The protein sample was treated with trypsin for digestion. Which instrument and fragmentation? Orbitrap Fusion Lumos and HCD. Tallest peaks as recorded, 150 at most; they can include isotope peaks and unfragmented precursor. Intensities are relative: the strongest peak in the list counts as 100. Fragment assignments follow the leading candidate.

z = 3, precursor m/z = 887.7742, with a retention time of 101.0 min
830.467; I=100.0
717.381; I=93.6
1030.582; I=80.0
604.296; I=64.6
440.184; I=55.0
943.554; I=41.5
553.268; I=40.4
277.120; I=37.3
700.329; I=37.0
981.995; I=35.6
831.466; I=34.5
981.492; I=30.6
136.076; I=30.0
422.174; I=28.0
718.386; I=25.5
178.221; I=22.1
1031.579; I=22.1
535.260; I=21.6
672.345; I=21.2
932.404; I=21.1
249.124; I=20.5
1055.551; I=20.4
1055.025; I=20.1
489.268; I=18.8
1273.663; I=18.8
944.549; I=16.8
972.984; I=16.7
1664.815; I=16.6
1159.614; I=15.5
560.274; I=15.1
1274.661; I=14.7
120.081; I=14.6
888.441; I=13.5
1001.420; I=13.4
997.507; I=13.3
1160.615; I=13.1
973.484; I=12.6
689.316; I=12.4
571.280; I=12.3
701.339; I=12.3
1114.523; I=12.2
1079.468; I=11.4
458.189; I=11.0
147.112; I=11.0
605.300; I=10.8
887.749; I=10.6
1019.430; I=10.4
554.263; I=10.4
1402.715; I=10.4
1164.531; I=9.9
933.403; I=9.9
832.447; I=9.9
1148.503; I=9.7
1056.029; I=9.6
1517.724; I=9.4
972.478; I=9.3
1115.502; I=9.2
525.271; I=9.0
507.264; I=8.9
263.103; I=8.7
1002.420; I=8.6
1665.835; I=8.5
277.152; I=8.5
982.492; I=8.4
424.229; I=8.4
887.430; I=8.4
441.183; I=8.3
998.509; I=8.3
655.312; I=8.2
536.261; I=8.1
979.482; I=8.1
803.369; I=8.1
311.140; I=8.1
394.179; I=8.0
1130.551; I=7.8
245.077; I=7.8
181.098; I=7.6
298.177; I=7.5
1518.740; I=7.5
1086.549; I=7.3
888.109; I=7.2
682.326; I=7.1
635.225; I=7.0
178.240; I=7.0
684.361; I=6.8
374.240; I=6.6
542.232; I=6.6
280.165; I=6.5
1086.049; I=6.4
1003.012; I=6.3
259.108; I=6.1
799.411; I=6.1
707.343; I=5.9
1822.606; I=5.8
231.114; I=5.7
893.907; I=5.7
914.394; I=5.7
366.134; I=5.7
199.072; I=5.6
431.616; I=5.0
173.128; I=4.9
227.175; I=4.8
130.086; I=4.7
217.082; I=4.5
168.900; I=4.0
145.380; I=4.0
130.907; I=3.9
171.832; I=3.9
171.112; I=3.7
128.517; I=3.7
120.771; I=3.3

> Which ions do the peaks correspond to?
m/z 147.112: y(1)
m/z 374.240: y(3)
m/z 489.268: y(4)
m/z 604.296: y(5)
m/z 717.381: y(6)
m/z 830.467: y(7)
m/z 943.554: y(8)
m/z 1030.582: y(9)
m/z 1159.614: y(10)
m/z 1273.663: y(11)
m/z 1402.715: y(12)
m/z 1517.724: y(13)
m/z 1664.815: y(14)
m/z 981.492: y(17)(2+)
m/z 1055.025: y(18)(2+)
m/z 277.120: b(2)
m/z 440.184: b(3)
m/z 553.268: b(4)
m/z 700.329: b(5)
m/z 997.507: b(8)
m/z 130.086: y(1)-NH3
m/z 972.478: y(17)-H2O(2+)
m/z 972.984: y(17)-NH3(2+)
m/z 259.108: b(2)-H2O
m/z 422.174: b(3)-H2O
m/z 535.260: b(4)-H2O
m/z 682.326: b(5)-H2O
m/z 249.124: a(2)
m/z 525.271: a(4)
m/z 672.345: a(5)
m/z 199.072: internal ES-H2O
m/z 217.082: internal ES
m/z 227.175: internal LL
m/z 245.077: internal DE
m/z 263.103: internal FD
m/z 280.165: internal PTV-H2O
m/z 298.177: internal PTV
m/z 311.140: internal FY
m/z 458.189: internal LDDN
m/z 560.274: internal PTVFD
m/z 689.316: internal PTVFDE
m/z 120.081: imm F
m/z 136.076: imm Y
m/z 441.183: b(3) isotope
m/z 536.261: b(4)-H2O isotope
m/z 605.300: y(5) isotope
m/z 718.386: y(6) isotope
m/z 831.466: y(7) isotope
m/z 944.549: y(8) isotope
m/z 973.484: y(17)-NH3(2+) isotope
m/z 981.995: y(17)(2+) isotope
m/z 982.492: y(17)(2+) 2nd isotope
m/z 998.509: b(8) isotope
m/z 1031.579: y(9) isotope
m/z 1160.615: y(10) isotope
m/z 1274.661: y(11) isotope
m/z 1518.740: y(13) isotope

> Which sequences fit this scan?
EFYLFPTVFDENESLLLDDNIK (very high)

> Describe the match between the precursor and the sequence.
m/z (calc) = 887.7705; error = +4.1 ppm.

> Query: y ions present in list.
y1, y3, y4, y5, y6, y7, y8, y9, y10, y11, y12, y13, y14, y17 and y18.